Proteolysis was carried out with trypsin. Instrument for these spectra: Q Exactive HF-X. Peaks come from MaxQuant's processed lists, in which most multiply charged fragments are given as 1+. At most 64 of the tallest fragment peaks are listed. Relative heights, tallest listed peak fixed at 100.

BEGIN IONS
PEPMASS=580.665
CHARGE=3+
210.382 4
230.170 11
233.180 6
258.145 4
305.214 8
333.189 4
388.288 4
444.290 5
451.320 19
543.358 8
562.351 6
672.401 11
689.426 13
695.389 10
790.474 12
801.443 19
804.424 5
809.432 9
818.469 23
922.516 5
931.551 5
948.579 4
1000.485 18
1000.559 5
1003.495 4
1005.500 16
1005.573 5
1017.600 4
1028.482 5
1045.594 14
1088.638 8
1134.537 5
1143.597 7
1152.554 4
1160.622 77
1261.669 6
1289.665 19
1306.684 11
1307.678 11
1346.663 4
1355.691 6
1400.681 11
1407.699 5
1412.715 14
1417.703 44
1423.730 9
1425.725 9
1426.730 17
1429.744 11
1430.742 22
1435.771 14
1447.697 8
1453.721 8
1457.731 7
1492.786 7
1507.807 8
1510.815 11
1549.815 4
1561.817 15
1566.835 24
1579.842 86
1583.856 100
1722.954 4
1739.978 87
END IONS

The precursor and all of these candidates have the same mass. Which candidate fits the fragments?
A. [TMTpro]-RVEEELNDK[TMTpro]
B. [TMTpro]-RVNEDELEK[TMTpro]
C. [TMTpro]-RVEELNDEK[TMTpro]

Answer: C
Compare the matched b and y ions: 5 for A, 3 for B and 10 for C.

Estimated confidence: near certain
Ions assigned: whole tag 305.214; y1 451.320; b2-NH3 543.358; y2-H2O 562.351; b3-NH3 672.401; b3 689.426; y3 695.389; a4 790.474; b4-NH3 801.443; y4 809.432; b4 818.469; y5 922.516; b5 931.551; a6 1017.600; b6 1045.594; b7-NH3 1143.597; b7 1160.622; y8-H2O 1261.669; b8 1289.665; prec 1739.978